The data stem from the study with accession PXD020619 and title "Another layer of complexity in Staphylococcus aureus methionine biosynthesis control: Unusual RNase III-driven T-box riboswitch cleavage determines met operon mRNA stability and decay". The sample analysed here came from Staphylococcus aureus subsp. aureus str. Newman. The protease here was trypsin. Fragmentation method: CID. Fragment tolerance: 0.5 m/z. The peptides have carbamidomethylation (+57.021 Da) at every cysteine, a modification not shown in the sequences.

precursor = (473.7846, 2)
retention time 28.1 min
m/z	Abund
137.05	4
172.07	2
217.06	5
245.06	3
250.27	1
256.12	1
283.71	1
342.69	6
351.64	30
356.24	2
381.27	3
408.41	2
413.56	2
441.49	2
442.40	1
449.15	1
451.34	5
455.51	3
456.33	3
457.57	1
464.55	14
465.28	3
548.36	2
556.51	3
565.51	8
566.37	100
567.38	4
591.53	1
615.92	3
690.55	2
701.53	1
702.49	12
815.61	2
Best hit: MLK(+8)PIGNR(+10)
Probability correct: 99%
Alternative assignments: none in contention
Modified residues: a heavy SILAC label on K3 and a heavy SILAC label on R8; Elemental formula: C28[13C]12H73N7[15N]6O10S; Calculated monoisotopic mass: 945.5549 Da; Precursor mass error: -0.2 ppm; Intensity explained: 76%; Protein match: Co-chaperonin GroES (groES, A6QIM8); Taxon: Staphylococcus aureus; Observed mass: 945.555 Da; Residues whose order the peaks leave open: M1-L2, P4-I5, G6-R8
Assignments: [(217.06, "a2"), (245.06, "b2"), (351.64, "y6(2+)"), (356.24, "y3"), (381.27, "b3"), (451.34, "y4-H2O"), (464.55, "precursor-H2O(2+)"), (566.37, "y5"), (567.38, "y5 isotope"), (702.49, "y6")]